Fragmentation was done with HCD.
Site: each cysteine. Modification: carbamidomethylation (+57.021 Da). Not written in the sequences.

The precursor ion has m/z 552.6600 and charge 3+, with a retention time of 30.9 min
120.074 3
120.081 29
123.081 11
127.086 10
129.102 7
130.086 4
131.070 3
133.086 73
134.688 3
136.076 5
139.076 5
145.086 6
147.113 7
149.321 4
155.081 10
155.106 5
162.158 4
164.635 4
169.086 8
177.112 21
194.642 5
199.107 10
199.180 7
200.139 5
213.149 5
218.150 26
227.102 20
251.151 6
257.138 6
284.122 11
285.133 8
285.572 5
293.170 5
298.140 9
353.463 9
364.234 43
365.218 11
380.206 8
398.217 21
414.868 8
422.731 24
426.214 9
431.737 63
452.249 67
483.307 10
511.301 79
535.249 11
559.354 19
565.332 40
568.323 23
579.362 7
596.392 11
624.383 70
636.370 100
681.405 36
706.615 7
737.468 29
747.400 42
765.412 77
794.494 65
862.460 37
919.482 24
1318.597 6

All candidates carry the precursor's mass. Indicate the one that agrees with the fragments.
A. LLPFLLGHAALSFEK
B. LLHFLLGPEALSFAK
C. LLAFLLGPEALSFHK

B

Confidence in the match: high
Fragment assignments:
147.113,y1
218.150,y2
365.218,y3
452.249,y4
565.332,y5
636.370,y6
765.412,y7
862.460,y8
431.737,y8^2+
919.482,y9
364.234,b3
511.301,b4
624.383,b5
737.468,b6
794.494,b7
129.102,y1-H2O
130.086,y1-NH3
200.139,y2-H2O
747.400,y7-H2O
422.731,y8-H2O^2+
199.180,a2
483.307,a4
596.392,a5
127.086,int GP-CO
155.081,int GP
199.107,int PE-CO
227.102,int PE
251.151,int LH
257.138,int HF-CO
284.122,int GPE
285.133,int HF
298.140,int PEA
398.217,int LHF
120.081,Imm-F